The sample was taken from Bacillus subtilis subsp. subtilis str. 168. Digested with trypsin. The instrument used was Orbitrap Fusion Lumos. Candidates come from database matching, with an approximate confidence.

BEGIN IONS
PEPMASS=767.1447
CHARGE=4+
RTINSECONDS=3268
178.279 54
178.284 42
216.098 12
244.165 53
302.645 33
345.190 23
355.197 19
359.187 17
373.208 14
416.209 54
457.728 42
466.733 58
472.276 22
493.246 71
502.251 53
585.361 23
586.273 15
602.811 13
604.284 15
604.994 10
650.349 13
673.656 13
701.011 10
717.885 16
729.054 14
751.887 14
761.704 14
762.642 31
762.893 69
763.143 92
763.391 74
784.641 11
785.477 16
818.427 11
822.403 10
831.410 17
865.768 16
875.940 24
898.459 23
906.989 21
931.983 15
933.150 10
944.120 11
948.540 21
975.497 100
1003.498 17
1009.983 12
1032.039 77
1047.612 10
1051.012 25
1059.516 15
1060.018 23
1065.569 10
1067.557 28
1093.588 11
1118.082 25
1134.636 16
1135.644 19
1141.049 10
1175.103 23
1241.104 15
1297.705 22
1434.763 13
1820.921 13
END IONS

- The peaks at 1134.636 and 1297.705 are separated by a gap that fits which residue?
  The difference is 163.069, which corresponds to tyrosine (Y), residue mass 163.063.

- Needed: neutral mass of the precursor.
  Multiplying (m/z − 1.00728) by 4 gives a neutral mass of 3064.550 Da.

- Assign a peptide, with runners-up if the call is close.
  HLEHSINTALSLDAEHYSVYSLIVEPK
Reliability: 99%
Next best: none in contention

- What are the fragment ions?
  975.497 y17²⁺
763.143 prec-NH3⁴⁺ M+1
1032.039 y18²⁺
763.391 prec-NH3⁴⁺ M+2
493.246 b9-H2O²⁺
762.893 prec-NH3⁴⁺
466.733 b8²⁺
416.209 b7²⁺
244.165 y2
502.251 b9²⁺
457.728 b8-H2O²⁺
302.645 b5²⁺
762.642 prec-H2O⁴⁺
1067.557 y19²⁺
1118.082 y20²⁺
1051.012 b19-NH3²⁺
585.361 y5
898.459 b24³⁺
1060.018 b19²⁺ M+1
1175.103 y21²⁺
472.276 y4
1297.705 y11
948.540 y8
355.197 y3-H2O
1135.644 y10 M+1
1003.498 b9
359.187 b6²⁺
831.410 b7
785.477 y7
717.885 y12²⁺
1134.636 y10
1059.516 b19²⁺
604.284 b5
1241.104 b22²⁺
586.273 b5-H2O
931.983 y16²⁺
751.887 b14²⁺
373.208 y3
673.656 b18³⁺
1434.763 y12
216.098 int NT
1009.983 b18²⁺
1141.049 b20²⁺
1047.612 y9

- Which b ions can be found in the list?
  b5, b6, b7, b8, b9, b14, b18, b19, b20, b22 and b24.